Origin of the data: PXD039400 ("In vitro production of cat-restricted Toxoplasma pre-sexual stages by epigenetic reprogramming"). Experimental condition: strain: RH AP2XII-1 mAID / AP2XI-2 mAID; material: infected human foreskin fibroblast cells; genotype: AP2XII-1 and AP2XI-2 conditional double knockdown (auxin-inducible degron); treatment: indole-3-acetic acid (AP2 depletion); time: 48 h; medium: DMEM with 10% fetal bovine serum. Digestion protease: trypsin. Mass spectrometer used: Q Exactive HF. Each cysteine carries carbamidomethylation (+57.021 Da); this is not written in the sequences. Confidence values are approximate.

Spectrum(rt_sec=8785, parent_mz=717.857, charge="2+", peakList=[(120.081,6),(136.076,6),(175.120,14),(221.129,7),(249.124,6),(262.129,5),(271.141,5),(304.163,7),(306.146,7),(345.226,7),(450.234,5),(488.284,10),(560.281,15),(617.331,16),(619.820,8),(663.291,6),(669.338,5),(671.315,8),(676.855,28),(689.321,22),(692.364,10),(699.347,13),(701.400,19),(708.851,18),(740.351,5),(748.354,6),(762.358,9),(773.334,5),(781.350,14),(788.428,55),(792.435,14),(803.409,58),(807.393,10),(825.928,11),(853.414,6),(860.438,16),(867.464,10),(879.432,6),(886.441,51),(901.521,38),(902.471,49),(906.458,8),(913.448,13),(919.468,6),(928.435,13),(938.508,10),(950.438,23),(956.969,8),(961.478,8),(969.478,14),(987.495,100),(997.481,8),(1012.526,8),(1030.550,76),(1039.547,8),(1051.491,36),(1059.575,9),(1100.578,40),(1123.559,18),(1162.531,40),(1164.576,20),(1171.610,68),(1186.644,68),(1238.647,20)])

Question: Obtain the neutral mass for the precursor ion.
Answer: Multiplying (m/z − 1.00728) by 2 gives a neutral mass of 1433.699 Da.

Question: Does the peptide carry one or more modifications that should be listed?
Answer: Yes. On the peptide: oxidation on M6.

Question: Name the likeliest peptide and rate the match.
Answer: QAALTM(ox)WEEAIR
Confidence: very high
Next best: none close

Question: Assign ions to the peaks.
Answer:
175.120	y1
271.141	b3
488.284	y4
617.331	y5
708.851	precursor-H2O^2
803.409	y6
886.441	y7-CH4SO
950.438	y7
987.495	y8-CH4SO
1051.491	y8
1100.578	y9-CH4SO
1164.576	y9
1171.610	y10-CH4SO
Likely also present: TFGVEISGGVLAER (2+, m/z 717.88): b2 249.124, y2 304.163, b3 306.146, y7 701.400, y8 788.428, y10 1030.550, y12 1186.644